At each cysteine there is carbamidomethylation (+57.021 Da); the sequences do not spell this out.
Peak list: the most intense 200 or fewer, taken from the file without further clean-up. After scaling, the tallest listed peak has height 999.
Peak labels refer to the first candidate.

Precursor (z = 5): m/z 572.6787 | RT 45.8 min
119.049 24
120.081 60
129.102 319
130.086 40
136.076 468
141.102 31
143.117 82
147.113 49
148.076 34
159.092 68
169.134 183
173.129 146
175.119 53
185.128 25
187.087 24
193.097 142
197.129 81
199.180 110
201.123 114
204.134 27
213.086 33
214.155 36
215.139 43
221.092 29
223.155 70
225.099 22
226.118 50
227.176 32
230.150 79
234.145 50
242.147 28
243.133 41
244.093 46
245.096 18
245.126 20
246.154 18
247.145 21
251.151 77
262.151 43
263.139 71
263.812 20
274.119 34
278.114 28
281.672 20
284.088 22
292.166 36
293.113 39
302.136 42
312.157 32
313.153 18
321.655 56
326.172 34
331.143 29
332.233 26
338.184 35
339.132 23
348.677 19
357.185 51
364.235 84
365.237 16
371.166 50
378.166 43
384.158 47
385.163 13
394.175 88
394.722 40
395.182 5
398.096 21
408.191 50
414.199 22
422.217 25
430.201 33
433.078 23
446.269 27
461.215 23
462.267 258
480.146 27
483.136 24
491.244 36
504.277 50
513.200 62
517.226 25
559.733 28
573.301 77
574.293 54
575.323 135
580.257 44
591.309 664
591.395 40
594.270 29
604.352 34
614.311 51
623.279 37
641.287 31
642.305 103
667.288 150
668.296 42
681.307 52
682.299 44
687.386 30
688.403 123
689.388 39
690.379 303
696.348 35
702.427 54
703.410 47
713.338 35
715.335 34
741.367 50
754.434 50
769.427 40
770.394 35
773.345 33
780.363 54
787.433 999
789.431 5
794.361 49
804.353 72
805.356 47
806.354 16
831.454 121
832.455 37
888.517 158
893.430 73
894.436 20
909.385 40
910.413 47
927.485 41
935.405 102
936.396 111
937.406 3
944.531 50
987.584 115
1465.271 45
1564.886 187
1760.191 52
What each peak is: 147.113 = y1; 234.145 = y2; 394.175 = y3; 580.257 = y4; 667.288 = y5; 780.363 = y6; 227.176 = b2; 364.235 = b3; 129.102 = y1-H2O; 130.086 = y1-NH3; 199.180 = a2; 136.076 = immonium Y; 159.092 = immonium W; 365.237 = b3+i; 395.182 = y3+i; 668.296 = y5+i
ID: IIHLSHEDNKDKDYELEISWCSK (confidence 90%)
Modifications: only the fixed ones
Calculated mass: 2858.3545 Da
Mass error: +0.9 ppm
Backbone bonds with an ion: 8 of 22
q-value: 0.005
Taxon: Candida albicans
Neutral mass: 2858.357 Da

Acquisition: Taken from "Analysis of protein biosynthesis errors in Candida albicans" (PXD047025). The specimen is from Candida albicans. Experimental condition: strain: T0; genotype: wild type; material: cells; medium: YPD; time: exponential phase (OD 1.0-1.5). Proteins were digested with trypsin. MS instrument: Q Exactive.